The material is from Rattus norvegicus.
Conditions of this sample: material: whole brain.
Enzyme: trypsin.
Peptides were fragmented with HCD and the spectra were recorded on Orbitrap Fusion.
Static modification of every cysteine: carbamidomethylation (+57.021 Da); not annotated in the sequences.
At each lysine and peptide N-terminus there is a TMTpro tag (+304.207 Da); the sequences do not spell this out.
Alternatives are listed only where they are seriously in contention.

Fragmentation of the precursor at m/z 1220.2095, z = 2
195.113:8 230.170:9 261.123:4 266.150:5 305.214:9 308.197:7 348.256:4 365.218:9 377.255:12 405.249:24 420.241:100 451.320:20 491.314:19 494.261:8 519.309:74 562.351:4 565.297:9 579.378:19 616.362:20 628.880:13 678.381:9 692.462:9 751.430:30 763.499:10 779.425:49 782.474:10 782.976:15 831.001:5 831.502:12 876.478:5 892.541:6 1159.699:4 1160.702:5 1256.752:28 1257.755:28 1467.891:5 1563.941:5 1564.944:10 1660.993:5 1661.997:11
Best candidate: DVPYPPPLPPAVEAIQK (prob. 0.99)
Mods: only the fixed ones | Formula: C103[13C]14H185N21[15N]4O30 | Precursor error: -1.1 ppm | Share of listed intensity explained: 89% | Bonds covered: 12 of 16
Annotation: 195.113 -> int(PP) | 261.123 -> int(PY) | 266.150 -> int(PPA) | 305.214 -> tag ion | 308.197 -> int(PPL) | 365.218 -> int(PPAV) | 405.249 -> int(PPPL) | 420.241 -> b1 | 451.320 -> y1 | 491.314 -> a2 | 494.261 -> int(PPAVE) | 519.309 -> b2 | 562.351 -> y2-NH3 | 565.297 -> int(PPAVEA) | 579.378 -> y2 | 616.362 -> b3 | 628.880 -> y9^2+ | 692.462 -> y3 | 751.430 -> a4 | 763.499 -> y4 | 779.425 -> b4 | 782.474 -> y12^2+ | 782.976 -> y12^2+ isotope | 831.001 -> y13^2+ | 876.478 -> b5 | 892.541 -> y5 | 1159.699 -> y8 | 1160.702 -> y8 isotope | 1256.752 -> y9 | 1257.755 -> y9 isotope | 1563.941 -> y12 | 1660.993 -> y13